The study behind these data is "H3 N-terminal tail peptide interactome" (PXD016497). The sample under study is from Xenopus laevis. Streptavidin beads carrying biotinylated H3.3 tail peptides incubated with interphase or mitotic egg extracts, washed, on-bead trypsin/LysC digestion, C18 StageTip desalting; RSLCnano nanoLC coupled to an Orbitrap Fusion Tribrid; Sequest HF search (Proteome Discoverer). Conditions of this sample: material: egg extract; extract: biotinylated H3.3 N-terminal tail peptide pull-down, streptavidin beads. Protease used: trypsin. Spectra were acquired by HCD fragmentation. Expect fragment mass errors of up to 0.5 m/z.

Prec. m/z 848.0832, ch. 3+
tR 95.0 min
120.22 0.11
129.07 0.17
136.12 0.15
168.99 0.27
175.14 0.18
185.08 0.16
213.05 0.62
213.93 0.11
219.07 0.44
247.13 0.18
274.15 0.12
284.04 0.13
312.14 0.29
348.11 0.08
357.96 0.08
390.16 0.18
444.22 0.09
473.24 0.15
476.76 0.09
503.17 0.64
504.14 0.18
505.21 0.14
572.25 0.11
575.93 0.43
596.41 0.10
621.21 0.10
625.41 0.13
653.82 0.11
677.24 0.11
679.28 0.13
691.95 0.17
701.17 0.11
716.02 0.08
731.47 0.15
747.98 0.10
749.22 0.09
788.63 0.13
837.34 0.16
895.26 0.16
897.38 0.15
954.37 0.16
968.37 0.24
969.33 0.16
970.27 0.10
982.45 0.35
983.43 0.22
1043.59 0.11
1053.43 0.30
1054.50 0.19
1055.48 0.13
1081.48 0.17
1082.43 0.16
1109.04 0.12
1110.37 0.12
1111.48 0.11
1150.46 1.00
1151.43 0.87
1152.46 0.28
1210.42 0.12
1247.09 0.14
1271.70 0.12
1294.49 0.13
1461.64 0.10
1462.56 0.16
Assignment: VDKDYAFEIPDVPASSEYLEVR
Estimated confidence: very strong
PTMs: none
Calculated mass: 2541.2275 Da
Matched intensity: 41%
Bond coverage: 11 of 21
Observed mass: 2541.228 Da
Fragment ions:
175.14 → y1
274.15 → y2
679.28 → y5
895.26 → y7
982.45 → y8
1053.43 → y9
1150.46 → y10
575.93 → y10++
625.41 → y11++
1461.64 → y13
731.47 → y13++
621.21 → b5
968.37 → b8
1081.48 → b9
136.12 → Imm-Y
969.33 → b8 13C
983.43 → y8 13C
1054.50 → y9 13C
1151.43 → y10 13C